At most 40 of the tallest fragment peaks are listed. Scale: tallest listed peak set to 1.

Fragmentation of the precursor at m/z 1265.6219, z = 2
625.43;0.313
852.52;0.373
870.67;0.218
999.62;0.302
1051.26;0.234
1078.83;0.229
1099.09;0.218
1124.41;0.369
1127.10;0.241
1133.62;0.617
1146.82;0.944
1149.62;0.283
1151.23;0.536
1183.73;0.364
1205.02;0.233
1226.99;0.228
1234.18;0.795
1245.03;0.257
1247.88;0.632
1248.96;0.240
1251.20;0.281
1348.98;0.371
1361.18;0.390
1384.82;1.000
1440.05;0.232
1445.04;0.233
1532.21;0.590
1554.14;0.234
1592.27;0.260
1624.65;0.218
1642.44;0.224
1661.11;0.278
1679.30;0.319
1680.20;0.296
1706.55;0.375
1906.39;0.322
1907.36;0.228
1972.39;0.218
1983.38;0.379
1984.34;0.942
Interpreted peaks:
y6	625.43
y8 +NI	852.52
y9 +F	999.62
y13	1384.82
b9	870.67
b11 +YI	1146.82
b12 +T	1247.88
b16-H2O	1661.11
b12+i	1248.96
Best hit: FLALDPAAAYITGQVFNIDGGMVM[+15.9949]
Conf.: likely, 65%
Lower-ranked matches: FLALDPAAAYITGQVFNIDGGM[+15.9949]VM, unlikely, 25%

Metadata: The biological material was derived from Selaginella moellendorffii. Sample conditions: run type: fraction series; material: green tissue; extract: native protein extract, size exclusion chromatography; fraction: SEC fraction 26. The protease here was trypsin. The experiment used Orbitrap Fusion Lumos as its mass spectrometer. Low-resolution MS/MS; allow 0.5 m/z on fragment masses.